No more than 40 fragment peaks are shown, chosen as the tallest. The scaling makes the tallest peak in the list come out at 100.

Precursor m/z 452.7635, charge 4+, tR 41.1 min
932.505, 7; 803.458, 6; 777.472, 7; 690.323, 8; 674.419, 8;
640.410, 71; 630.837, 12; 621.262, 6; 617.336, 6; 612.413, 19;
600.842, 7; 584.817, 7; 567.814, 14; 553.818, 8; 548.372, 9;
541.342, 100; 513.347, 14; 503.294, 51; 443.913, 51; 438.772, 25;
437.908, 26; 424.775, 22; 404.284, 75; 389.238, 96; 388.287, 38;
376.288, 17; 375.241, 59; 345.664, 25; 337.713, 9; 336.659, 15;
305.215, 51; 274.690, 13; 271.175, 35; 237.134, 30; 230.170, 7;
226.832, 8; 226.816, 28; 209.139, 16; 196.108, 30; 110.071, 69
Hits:
* [+304.2071]-VHVHVEEGS[-18.0106]PK[+304.2071] - strong
Modified residues: a TMTpro tag on the N-terminus, dehydration on S9 and a TMTpro tag on K11
Theoretical neutral mass: 1807.0238 Da
Share of listed intensity explained: 69%
Cleavages seen: 8 of 10
Order not fixed by the main ion series: G8-S9, P10-K11
Peak identities: 110.071 [immonium H] | 209.139 [int HV-CO] | 237.134 [int HV] | 271.175 [b2^2+] | 274.690 [y2^2+] | 305.215 [whole tag] | 337.713 [y4^2+] | 376.288 [a1] | 389.238 [b4^2+] | 404.284 [b1] | 438.772 [b5^2+] | 503.294 [b6^2+] | 513.347 [a2] | 541.342 [b2] | 548.372 [y2] | 567.814 [b7^2+] | 584.817 [y8^2+] | 612.413 [a3] | 630.837 [b9^2+] | 640.410 [b3] | 674.419 [y4] | 777.472 [b4] | 803.458 [y5] | 932.505 [y6]

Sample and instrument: The digest was prepared with trypsin. The peptides were measured on Orbitrap Fusion Lumos.